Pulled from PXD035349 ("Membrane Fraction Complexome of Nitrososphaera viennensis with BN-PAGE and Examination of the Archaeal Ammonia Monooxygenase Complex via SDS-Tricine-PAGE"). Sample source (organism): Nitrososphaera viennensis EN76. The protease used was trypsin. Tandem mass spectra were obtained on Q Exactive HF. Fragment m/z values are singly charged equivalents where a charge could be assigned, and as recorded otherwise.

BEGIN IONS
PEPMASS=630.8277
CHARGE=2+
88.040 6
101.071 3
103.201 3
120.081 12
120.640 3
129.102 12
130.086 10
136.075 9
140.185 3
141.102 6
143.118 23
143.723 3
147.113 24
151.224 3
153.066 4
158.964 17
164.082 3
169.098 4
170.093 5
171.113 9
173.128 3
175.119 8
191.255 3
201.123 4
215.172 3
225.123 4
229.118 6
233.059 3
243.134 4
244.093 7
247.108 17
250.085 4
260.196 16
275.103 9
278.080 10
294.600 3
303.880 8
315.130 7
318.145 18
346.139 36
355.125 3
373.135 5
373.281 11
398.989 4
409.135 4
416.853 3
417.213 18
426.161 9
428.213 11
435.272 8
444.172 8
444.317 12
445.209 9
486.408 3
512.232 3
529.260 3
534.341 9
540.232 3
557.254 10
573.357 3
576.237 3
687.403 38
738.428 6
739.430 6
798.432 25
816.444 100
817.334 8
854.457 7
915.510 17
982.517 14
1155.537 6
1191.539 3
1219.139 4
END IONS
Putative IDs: {"[-17.0265]-QYAVENEALLK": "secure, 99%"}
Theoretical neutral mass: 1259.6398 Da
Error: +0.9 ppm
Matched intensity: 67%
Organism: Nitrososphaera viennensis
Order not fixed by the main ion series: Q1-Y2
Labelled peaks: Imm-Q 101.071, y1-18 129.102, y1-17 130.086, Imm-Y 136.075, int AV-28 143.118, y1 147.113, int AV 171.113, int VE-28 201.123, int VE 229.118, int EN 244.093, a2 247.108, y2 260.196, b2 275.103, int NEA 315.130, a3 318.145, b3 346.139, int ENE-18 355.125, int ENE 373.135, y3 373.281, a4 417.213, int NEAL 428.213, int ENEA 444.172, y4 444.317, b4 445.209, y5 573.357, y6 687.403, y7-18 798.432, y7 816.444, b7 817.334, y8 915.510